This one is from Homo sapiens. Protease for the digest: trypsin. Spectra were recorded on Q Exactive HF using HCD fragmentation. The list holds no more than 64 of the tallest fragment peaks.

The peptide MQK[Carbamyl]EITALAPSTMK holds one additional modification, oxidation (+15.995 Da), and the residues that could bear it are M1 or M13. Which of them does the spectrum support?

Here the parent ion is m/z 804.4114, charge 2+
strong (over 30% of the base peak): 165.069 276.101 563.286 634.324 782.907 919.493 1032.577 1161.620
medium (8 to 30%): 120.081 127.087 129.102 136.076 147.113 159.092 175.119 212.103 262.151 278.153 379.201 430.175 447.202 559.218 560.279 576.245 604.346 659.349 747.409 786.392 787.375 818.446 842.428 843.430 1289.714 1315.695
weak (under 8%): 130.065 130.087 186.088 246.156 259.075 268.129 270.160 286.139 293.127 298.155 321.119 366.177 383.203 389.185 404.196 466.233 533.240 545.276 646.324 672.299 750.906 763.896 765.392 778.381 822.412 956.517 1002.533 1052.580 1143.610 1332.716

M[Oxidation]QK[Carbamyl]EITALAPSTMK, modified at M1. Modification at M1 explains y5 at 563.286, y6 at 634.324 and y9 at 919.493; modification at M13 does not.

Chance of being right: 90%
Peak annotations:
- 129.102: y1-H2O
- 130.087: y1-NH3
- 147.113: y1
- 212.103: b2-CH4SO
- 259.075: b2-NH3
- 268.129: internal PST-H2O
- 276.101: b2
- 278.153: y2
- 286.139: internal PST
- 379.201: y3
- 383.203: b3-CH4SO
- 430.175: b3-NH3
- 447.202: b3
- 466.233: y4
- 545.276: y5-H2O
- 559.218: b4-NH3
- 563.286: y5
- 576.245: b4
- 634.324: y6
- 672.299: b5-NH3
- 747.409: y7
- 818.446: y8
- 919.493: y9
- 1032.577: y10
- 1143.610: y11-H2O
- 1161.620: y11
- 1315.695: y12-NH3
- 1332.716: y12